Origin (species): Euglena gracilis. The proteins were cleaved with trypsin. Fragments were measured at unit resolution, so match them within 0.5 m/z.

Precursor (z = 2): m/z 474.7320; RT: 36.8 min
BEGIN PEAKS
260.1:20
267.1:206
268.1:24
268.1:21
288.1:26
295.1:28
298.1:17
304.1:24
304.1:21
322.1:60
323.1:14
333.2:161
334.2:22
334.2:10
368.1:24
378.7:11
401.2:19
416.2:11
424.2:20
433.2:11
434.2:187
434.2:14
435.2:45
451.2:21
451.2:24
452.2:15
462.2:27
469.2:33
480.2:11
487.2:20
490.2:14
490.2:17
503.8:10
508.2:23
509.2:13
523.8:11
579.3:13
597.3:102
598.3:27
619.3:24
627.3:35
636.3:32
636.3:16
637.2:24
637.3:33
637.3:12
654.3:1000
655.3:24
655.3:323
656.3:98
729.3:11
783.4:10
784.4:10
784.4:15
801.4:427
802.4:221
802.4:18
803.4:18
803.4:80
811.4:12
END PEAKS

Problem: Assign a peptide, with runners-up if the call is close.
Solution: FFGYTWK
Confidence in the match: confident, 99%
Could also be: n/a

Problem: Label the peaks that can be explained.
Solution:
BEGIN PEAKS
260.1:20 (none)
267.1:206 (a2)
268.1:24 (none)
268.1:21 (none)
288.1:26 (none)
295.1:28 (b2)
298.1:17 (none)
304.1:24 (none)
304.1:21 (none)
322.1:60 (none)
323.1:14 (none)
333.2:161 (y2)
334.2:22 (none)
334.2:10 (none)
368.1:24 (none)
378.7:11 (none)
401.2:19 (none)
416.2:11 (none)
424.2:20 (none)
433.2:11 (none)
434.2:187 (y3)
434.2:14 (none)
435.2:45 (none)
451.2:21 (none)
451.2:24 (none)
452.2:15 (none)
462.2:27 (none)
469.2:33 (none)
480.2:11 (none)
487.2:20 (a4)
490.2:14 (none)
490.2:17 (none)
503.8:10 (none)
508.2:23 (none)
509.2:13 (none)
523.8:11 (none)
579.3:13 (none)
597.3:102 (y4)
598.3:27 (none)
619.3:24 (none)
627.3:35 (none)
636.3:32 (y5-18)
636.3:16 (none)
637.2:24 (none)
637.3:33 (y5-17)
637.3:12 (none)
654.3:1000 (y5)
655.3:24 (y5 iso1)
655.3:323 (none)
656.3:98 (none)
729.3:11 (none)
783.4:10 (none)
784.4:10 (none)
784.4:15 (none)
801.4:427 (y6)
802.4:221 (b6)
802.4:18 (none)
803.4:18 (none)
803.4:80 (none)
811.4:12 (none)
END PEAKS

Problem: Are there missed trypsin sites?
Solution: Zero.

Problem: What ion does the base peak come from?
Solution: Identity of m/z 654.3: y5 - the last 5 residues (GYTWK), charge 1+.

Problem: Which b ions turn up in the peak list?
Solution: b2 and b6.

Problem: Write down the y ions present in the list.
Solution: y2, y3, y4, y5 and y6.